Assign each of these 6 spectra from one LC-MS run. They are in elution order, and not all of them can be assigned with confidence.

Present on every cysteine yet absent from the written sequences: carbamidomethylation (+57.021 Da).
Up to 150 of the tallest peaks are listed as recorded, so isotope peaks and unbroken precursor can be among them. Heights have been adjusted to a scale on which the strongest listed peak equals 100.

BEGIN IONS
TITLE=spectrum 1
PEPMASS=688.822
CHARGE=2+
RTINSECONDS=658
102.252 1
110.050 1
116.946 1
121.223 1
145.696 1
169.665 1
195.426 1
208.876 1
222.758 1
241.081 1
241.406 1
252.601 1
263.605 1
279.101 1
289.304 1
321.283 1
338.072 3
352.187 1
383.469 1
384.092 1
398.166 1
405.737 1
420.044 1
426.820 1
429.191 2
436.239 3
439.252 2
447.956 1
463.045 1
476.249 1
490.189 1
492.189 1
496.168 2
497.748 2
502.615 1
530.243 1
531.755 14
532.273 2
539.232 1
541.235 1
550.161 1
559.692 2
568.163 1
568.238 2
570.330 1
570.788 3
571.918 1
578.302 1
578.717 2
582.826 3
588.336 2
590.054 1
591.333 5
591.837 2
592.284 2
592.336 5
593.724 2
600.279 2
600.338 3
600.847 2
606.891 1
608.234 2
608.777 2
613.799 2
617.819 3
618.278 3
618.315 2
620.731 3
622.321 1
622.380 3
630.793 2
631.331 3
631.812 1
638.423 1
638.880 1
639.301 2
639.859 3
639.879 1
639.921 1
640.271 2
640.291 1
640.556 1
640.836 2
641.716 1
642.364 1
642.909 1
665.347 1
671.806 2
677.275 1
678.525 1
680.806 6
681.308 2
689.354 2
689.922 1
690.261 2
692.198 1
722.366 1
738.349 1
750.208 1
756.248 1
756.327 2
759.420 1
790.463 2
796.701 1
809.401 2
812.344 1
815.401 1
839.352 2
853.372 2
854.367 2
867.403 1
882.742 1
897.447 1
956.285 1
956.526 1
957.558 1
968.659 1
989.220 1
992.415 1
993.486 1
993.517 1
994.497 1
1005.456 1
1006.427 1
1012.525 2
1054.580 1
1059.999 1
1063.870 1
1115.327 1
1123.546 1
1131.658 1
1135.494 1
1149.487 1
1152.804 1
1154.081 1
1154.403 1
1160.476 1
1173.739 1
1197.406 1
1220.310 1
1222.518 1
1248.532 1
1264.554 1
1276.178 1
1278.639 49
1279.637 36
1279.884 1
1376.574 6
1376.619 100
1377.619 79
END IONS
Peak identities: 436.24 -> y4 | 1248.53 -> y11 | 532.27 -> y5-H2O
Likeliest peptide: KTSLETS(+79.97)NSTTK
Estimated probability: 20%
Other candidates: KTSLET(+79.97)SNSTTK (prob. 15%); KTS(+79.97)LETSNSTTK (prob. 10%); KT(+79.97)SLETSNSTTK (prob. 5%)

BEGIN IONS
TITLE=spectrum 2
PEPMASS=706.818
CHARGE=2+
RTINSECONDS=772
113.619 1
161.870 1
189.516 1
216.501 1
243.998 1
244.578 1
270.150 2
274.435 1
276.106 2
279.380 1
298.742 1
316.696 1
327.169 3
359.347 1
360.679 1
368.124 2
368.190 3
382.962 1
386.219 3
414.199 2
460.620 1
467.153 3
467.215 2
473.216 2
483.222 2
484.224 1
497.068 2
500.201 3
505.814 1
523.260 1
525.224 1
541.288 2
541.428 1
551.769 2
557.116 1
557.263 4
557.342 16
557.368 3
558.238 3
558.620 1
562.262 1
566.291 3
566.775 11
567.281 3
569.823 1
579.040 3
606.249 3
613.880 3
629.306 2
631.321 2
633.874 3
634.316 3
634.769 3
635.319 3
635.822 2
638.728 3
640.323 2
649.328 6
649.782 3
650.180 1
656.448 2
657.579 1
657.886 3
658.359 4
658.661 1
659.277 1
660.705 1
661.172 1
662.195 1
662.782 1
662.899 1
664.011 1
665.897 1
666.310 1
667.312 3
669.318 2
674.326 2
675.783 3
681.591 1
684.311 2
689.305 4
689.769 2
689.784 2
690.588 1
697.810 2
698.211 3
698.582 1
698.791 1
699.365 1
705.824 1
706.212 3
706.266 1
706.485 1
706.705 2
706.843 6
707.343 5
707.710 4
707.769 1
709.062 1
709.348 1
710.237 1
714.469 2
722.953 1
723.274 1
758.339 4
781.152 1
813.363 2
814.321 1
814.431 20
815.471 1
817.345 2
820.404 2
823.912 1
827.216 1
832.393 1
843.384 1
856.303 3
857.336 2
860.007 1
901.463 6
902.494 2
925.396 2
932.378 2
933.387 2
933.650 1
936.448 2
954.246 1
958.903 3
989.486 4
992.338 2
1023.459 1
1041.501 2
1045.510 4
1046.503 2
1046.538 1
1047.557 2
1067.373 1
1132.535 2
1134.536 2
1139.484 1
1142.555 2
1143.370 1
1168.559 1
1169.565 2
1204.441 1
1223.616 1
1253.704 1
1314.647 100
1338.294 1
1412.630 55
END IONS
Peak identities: 689.31 -> y6 | 856.30 -> y7 | 557.34 -> b4 | 1023.46 -> b8 | 557.26 -> y5-NH3 | 758.34 -> y7-H3PO4 | 1168.56 -> b10-H3PO4 | 697.81 -> p-H2O^2 | 1412.63 -> p
Likeliest peptide: MLRRS(+79.97)DSPENK
Estimated probability: 40%
Other candidates: MLRRSDS(+79.97)PENK (prob. 20%)

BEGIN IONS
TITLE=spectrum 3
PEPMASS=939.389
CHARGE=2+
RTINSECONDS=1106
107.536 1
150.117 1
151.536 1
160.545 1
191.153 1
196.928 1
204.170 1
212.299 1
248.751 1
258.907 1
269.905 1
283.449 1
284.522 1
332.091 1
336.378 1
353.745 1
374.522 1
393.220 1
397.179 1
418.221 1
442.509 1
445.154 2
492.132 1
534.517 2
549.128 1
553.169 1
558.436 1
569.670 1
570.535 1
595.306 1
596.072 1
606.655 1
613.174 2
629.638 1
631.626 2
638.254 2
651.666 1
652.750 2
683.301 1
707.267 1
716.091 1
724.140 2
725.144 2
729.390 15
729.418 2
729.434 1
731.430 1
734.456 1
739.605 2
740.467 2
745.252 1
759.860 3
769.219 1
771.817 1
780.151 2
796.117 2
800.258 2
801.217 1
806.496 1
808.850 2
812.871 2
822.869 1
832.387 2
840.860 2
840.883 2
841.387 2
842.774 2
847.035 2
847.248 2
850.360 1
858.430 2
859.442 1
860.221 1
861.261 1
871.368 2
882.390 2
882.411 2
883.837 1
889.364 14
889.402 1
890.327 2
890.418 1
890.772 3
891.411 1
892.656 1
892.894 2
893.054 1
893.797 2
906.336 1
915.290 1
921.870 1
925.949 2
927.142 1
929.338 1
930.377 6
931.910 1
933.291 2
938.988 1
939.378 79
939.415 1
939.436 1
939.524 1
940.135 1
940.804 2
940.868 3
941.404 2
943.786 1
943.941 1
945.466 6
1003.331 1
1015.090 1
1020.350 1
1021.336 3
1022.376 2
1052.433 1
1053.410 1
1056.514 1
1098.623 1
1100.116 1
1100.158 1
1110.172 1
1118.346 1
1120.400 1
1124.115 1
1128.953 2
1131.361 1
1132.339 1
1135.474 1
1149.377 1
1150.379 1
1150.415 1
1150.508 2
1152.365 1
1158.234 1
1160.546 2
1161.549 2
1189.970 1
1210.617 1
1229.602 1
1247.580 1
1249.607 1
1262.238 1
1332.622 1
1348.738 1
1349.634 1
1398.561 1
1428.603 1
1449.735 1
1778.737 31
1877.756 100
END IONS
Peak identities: 729.39 -> y6 | 858.43 -> y7 | 945.47 -> y8 | 1160.55 -> y10 | 1247.58 -> y11 | 808.85 -> y14^2 | 933.29 -> b8 | 1020.35 -> b9 | 1149.38 -> b10 | 1056.51 -> y9-NH3 | 759.86 -> y14-H3PO4^2 | 850.36 -> y15-H2O^2 | 613.17 -> b5-H2O | 707.27 -> b7-H3PO4 | 915.29 -> b8-H2O | 1131.36 -> b10-H2O | 1132.34 -> b10-NH3 | 930.38 -> p-H2O^2 | 939.38 -> p^2 | 1877.76 -> p | 1150.38 -> b10 iso1 | 1161.55 -> y10 iso1
Likeliest peptide: CTST(+79.97)TSSQSEPSEQLR
Estimated probability: 30%
Other candidates: CTSTT(+79.97)SSQSEPSEQLR (prob. 25%); CTSTTS(+79.97)SQSEPSEQLR (prob. 15%); CTS(+79.97)TTSSQSEPSEQLR (prob. 10%)

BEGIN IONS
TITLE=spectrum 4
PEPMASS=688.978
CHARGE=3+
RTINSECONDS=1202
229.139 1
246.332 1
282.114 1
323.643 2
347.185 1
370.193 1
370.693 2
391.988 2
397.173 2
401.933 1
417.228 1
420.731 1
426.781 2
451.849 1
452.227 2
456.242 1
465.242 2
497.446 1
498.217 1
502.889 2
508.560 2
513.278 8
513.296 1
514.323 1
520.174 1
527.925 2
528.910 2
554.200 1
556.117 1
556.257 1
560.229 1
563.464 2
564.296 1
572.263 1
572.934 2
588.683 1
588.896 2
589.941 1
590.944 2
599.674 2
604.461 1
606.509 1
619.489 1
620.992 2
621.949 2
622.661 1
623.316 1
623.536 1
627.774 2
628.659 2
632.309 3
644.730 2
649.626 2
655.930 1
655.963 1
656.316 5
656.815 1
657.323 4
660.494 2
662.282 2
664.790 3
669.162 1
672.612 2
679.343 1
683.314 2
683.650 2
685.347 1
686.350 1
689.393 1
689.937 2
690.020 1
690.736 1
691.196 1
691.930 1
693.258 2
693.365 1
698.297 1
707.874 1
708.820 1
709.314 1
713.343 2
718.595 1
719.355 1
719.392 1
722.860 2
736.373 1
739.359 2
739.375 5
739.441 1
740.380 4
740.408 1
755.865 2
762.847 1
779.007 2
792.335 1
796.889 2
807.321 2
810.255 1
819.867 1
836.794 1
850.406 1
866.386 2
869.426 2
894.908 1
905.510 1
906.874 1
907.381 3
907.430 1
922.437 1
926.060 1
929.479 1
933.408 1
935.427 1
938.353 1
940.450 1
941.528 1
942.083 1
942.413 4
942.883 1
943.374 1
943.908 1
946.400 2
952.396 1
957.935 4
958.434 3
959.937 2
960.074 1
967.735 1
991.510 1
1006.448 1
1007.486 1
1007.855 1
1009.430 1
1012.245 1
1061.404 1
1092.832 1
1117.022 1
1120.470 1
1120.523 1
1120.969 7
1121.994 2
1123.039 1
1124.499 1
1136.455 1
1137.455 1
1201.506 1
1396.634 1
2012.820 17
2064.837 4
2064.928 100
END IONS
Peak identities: 632.31 -> y6 | 719.36 -> y7 | 929.48 -> y9 | 465.24 -> y9^2 | 564.30 -> y11^2 | 736.37 -> y14^2 | 810.26 -> b7 | 938.35 -> b8 | 1136.46 -> b10 | 456.24 -> y9-H2O^2 | 664.79 -> b12-H2O^2 | 656.32 -> p-H3PO4^3 | 683.31 -> p-NH3^3 | 2064.93 -> p | 683.65 -> p-NH3^3 iso1 | 1137.46 -> b10 iso1
Likeliest peptide: APES(+79.97)ESEKPTPLSTGQGNR
Estimated probability: 50%
Other candidates: APESES(+79.97)EKPTPLSTGQGNR (prob. 5%)

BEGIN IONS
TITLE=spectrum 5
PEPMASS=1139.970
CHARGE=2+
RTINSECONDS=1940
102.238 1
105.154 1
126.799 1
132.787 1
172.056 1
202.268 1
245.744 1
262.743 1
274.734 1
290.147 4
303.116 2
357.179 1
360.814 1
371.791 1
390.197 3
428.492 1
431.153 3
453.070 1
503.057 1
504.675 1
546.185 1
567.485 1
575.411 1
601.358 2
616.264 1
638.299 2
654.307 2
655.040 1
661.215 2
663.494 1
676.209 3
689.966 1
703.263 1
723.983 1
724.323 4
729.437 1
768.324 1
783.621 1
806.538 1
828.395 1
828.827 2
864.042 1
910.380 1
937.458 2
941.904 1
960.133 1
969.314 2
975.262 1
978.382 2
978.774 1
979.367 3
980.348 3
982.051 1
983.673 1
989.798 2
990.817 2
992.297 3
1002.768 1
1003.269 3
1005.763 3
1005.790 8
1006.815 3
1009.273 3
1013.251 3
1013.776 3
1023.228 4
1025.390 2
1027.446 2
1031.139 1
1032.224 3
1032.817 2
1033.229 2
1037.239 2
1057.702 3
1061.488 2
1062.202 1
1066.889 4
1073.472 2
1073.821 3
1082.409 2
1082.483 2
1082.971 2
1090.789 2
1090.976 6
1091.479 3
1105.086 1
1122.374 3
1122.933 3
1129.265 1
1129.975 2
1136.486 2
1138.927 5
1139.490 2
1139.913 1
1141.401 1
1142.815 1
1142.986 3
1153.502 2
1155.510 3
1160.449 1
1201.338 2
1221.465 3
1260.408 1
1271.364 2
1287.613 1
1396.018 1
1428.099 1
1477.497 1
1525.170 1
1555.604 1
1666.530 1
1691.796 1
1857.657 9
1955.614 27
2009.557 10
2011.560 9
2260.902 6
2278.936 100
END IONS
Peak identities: 724.32 -> y6 | 1153.50 -> y10 | 357.18 -> b3 | 1025.39 -> b9 | 1555.60 -> b14 | 1136.49 -> y10-NH3 | 654.31 -> b6-H3PO4 | 1090.98 -> p-H3PO4^2 | 2278.94 -> p | 1091.48 -> p-H3PO4^2 iso1
Likeliest peptide: ELNS(+79.97)EVGSETESNVDSEFAR
Estimated probability: 40%
Other candidates: ELNSEVGS(+79.97)ETESNVDSEFAR (prob. 40%); ELNSEVGSET(+79.97)ESNVDSEFAR (prob. 5%)

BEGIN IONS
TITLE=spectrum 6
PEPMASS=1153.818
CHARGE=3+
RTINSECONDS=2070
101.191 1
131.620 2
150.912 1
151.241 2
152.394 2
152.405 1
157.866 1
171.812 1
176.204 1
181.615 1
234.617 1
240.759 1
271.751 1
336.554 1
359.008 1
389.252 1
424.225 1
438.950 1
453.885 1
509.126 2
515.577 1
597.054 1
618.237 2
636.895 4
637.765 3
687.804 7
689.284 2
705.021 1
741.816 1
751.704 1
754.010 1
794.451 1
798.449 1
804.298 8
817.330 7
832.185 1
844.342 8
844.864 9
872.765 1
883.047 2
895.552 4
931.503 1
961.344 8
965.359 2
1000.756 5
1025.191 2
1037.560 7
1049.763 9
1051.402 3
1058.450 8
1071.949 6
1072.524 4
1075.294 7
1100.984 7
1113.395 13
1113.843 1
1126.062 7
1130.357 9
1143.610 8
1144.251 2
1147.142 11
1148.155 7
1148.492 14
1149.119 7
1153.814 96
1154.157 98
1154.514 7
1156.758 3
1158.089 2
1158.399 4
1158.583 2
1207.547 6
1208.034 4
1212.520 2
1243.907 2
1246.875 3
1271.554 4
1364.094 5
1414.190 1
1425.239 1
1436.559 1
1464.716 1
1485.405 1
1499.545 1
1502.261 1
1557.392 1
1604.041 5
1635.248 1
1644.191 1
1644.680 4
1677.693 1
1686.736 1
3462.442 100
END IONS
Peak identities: 687.80 -> y10^2 | 1100.98 -> y18^2 | 1271.55 -> y21^2 | 1364.09 -> y24^2 | 1644.19 -> y29^2 | 618.24 -> b6 | 804.30 -> b8 | 1644.68 -> b17 | 1153.81 -> p^3 | 1154.16 -> p^3 iso1
Likeliest peptide: DGDTQTDAGGEPDSLGQQPTDTPY(+79.97)EWDLDKK
Estimated probability: 70%
Other candidates: DGDTQTDAGGEPDSLGQQPTDT(+79.97)PYEWDLDKK (prob. 15%)

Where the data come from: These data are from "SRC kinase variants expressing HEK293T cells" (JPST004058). Taxon: Homo sapiens. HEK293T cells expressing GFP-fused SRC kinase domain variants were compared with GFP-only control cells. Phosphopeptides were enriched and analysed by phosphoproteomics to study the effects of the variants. The sample: strain: HEK293T; material: cell lysate; extract: TiO2 phosphopeptide enrichment. The proteins underwent trypsin digestion.